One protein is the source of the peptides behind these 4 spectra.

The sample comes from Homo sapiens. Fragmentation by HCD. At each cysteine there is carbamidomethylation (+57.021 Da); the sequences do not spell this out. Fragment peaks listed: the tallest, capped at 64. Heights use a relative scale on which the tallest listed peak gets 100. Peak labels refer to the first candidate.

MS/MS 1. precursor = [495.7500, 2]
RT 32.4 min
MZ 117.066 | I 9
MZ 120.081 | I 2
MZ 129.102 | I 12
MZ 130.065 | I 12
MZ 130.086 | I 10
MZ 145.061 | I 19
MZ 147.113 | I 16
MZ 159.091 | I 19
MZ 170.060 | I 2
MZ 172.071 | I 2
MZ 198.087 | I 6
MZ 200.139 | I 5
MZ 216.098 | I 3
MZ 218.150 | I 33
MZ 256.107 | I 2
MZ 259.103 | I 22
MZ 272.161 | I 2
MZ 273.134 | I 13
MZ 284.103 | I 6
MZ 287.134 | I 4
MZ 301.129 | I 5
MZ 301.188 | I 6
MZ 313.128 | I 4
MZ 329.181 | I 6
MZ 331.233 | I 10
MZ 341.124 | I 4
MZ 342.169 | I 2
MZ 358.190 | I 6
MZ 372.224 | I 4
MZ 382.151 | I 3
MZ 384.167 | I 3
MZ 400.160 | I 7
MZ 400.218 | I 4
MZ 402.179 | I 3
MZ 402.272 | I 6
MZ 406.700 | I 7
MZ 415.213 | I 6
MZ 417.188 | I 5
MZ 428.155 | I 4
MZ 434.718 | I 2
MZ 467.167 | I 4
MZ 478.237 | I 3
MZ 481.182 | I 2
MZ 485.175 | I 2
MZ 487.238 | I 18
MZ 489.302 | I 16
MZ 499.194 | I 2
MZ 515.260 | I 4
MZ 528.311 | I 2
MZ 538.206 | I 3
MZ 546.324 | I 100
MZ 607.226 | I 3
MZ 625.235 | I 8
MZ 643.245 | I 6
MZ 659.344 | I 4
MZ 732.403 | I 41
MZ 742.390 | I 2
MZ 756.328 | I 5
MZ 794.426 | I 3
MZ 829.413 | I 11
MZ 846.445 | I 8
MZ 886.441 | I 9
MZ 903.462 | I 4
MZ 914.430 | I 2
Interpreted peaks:
- y1, 147.113
- y2, 218.150
- y3, 331.233
- y4, 402.272
- y5, 489.302
- y6, 546.324
- y7, 732.403
- y8, 846.445
- y9, 903.462
- b2, 145.061
- b3, 259.103
- y1-H2O, 129.102
- y1-NH3, 130.086
- y2-H2O, 200.139
- y6-H2O, 528.311
- y7-NH3++, 358.190
- y8-NH3, 829.413
- y8-NH3++, 415.213
- y9-NH3, 886.441
- b4-NH3, 428.155
- b5-NH3, 485.175
- b7-NH3, 643.245
- b8-NH3, 756.328
- a2, 117.066
- p-NH3++, 487.238
- int GN, 172.071
- int GSA-H2O, 198.087
- int GSA, 216.098
- int SAI, 272.161
- int NW-CO, 273.134
- int NW, 301.129
- int GSAI, 329.181
- int WGSA, 402.179
- immonium W, 159.091
Best candidate: SGNWGSAIAK (confidence 0.90)

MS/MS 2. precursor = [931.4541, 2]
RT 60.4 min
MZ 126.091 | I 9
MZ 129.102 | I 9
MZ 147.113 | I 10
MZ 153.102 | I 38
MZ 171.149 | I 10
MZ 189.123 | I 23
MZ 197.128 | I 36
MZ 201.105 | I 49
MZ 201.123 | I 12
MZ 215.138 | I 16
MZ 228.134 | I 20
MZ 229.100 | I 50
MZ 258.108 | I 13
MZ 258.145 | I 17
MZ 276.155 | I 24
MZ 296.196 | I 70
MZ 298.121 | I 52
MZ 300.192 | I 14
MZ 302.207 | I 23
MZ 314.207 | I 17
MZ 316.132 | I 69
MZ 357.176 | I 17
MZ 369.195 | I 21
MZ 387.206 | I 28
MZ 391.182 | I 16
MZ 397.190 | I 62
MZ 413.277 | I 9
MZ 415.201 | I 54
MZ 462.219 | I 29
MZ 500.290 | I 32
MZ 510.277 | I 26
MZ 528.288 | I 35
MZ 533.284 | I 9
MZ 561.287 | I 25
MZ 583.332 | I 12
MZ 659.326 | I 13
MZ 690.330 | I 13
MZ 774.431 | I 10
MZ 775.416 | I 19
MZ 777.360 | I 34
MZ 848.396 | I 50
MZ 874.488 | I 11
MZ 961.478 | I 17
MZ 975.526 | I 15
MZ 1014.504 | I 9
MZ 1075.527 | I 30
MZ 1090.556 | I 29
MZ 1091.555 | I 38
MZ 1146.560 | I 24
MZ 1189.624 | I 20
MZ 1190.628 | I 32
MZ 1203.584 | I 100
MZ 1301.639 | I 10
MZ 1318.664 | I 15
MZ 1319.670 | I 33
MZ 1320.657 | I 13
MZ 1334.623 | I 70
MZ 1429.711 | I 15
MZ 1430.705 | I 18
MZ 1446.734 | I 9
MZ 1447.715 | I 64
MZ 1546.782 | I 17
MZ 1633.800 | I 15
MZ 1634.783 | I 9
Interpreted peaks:
- y1, 147.113
- y2, 276.155
- y3, 391.182
- y4, 462.219
- y5, 561.287
- y6, 690.330
- y7, 777.360
- y8, 848.396
- y9, 961.478
- y10, 1075.527
- y11, 1146.560
- y12, 1203.584
- y13, 1334.623
- y14, 1447.715
- y15, 1546.782
- y16, 1633.800
- b2, 229.100
- b3, 316.132
- b4, 415.201
- b5, 528.288
- b6, 659.326
- b10, 1014.504
- y1-H2O, 129.102
- y2-H2O, 258.145
- y14-H2O, 1429.711
- b3-H2O, 298.121
- b4-H2O, 397.190
- b5-H2O, 510.277
- a2, 201.105
- a4, 387.206
- a5, 500.290
- int NI, 228.134
- int SVL, 300.192
- y14-H2O iso1, 1430.705
Best candidate: PMSVLMGANIASEVADEK (confidence 0.99)

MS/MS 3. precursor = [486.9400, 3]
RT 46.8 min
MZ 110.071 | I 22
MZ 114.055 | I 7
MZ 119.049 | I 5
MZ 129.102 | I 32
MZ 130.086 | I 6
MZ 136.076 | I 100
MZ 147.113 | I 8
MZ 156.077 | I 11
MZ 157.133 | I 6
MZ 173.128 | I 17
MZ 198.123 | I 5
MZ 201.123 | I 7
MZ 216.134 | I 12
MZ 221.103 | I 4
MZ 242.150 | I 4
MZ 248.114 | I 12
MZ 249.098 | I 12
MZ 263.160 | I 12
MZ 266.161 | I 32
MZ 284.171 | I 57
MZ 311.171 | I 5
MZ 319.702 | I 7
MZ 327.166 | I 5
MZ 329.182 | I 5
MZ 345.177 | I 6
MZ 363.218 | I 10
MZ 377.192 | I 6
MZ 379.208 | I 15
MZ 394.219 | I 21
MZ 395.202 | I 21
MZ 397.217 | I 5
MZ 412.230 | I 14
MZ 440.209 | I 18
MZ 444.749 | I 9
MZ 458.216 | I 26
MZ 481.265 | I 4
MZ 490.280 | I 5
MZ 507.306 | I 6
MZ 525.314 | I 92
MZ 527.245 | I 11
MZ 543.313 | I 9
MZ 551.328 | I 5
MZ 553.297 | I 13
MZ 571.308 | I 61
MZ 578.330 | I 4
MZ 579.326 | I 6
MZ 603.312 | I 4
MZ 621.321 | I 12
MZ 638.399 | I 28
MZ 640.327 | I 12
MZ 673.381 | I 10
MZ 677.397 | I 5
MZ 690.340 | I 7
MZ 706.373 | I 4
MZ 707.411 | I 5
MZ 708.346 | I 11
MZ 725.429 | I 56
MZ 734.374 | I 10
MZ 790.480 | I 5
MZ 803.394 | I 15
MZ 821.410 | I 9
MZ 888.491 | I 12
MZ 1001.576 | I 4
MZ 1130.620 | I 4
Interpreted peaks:
- y1, 147.113
- y2, 284.171
- y3, 412.230
- y4, 525.314
- y4++, 263.160
- y5, 638.399
- y5++, 319.702
- y6, 725.429
- y6++, 363.218
- y7, 888.491
- y7++, 444.749
- y8, 1001.576
- y9, 1130.620
- b7, 821.410
- y1-H2O, 129.102
- y1-NH3, 130.086
- y2-H2O, 266.161
- y3-H2O, 394.219
- y3-NH3, 395.202
- y4-H2O, 507.306
- p-NH3+++, 481.265
- int SI-CO, 173.128
- int SI, 201.123
- int LQ, 242.150
- int LQH, 379.208
- immonium H, 110.071
- immonium Y, 136.076
Best candidate: TARELYSILQHK (confidence 0.99)

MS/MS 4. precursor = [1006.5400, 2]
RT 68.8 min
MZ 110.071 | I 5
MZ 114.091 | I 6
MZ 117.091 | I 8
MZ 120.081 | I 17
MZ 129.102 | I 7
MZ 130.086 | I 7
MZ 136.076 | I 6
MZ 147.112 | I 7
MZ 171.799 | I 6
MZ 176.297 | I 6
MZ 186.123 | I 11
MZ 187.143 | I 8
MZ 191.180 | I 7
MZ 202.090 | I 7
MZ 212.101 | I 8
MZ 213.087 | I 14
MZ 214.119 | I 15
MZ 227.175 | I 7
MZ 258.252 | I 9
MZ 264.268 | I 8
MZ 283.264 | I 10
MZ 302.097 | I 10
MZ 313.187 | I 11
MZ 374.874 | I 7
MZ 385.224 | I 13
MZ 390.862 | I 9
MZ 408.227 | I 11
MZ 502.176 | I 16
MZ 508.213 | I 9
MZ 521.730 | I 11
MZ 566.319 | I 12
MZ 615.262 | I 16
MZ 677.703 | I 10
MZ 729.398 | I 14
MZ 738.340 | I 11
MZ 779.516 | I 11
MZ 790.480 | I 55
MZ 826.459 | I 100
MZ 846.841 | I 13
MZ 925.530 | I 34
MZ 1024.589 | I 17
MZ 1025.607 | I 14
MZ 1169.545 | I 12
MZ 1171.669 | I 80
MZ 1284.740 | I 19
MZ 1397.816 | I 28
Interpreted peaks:
- y1, 147.112
- y6, 729.398
- y7, 826.459
- y8, 925.530
- y9, 1024.589
- y10, 1171.669
- y11, 1284.740
- y12, 1397.816
- b5, 502.176
- b6, 615.262
- y1-H2O, 129.102
- y1-NH3, 130.086
- y2-H2O, 186.123
- int IL, 227.175
- int DAD, 302.097
- immonium H, 110.071
- immonium F, 120.081
Best candidate: AEDADILIFVVPHQFIGK (confidence 0.90)

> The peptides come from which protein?
Glycerol-3-phosphate dehydrogenase [NAD(+)], cytoplasmic (GPD1, P21695).

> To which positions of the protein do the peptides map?
SGNWGSAIAK (11-20), AEDADILIFVVPHQFIGK (83-100), PMSVLMGANIASEVADEK (143-160), TARELYSILQHK (302-313).

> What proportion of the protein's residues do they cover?
The protein has 349 residues and they cover 58 of them (17%).